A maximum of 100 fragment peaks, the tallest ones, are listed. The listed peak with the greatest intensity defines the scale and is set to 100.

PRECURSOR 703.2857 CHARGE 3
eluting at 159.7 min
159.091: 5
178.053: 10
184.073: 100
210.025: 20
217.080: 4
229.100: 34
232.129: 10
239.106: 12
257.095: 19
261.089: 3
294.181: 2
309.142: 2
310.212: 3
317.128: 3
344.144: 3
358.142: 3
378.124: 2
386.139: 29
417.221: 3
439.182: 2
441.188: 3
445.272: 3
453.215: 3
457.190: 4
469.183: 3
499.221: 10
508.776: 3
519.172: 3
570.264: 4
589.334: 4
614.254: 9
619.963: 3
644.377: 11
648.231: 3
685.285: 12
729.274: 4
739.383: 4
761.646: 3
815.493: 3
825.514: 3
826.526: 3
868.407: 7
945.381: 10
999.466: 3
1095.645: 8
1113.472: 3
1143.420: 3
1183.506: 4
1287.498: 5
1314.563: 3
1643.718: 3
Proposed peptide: C[Pyro-carbamidomethyl]LEIDDFVHAMESEGC[Carbamidomethyl]VN (low, 40%)
Measured neutral mass: 2106.835 Da
Peak identities: 229.100 [a2], 232.129 [y2], 257.095 [b2], 317.128 [int. GC[Carbamidomethyl]V], 344.144 [int. IDD], 358.142 [a3], 386.139 [b3], 469.183 [int. HAME], 499.221 [b4], 614.254 [b5], 648.231 [y6-NH3], 729.274 [b6], 1183.506 [b10]

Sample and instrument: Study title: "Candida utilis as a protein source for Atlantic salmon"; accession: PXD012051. The sample was prepared from Salmo salar. Conditions of this sample: material: blood plasma. Digestion of the proteins employed trypsin. Mass spectrometer used: Q Exactive.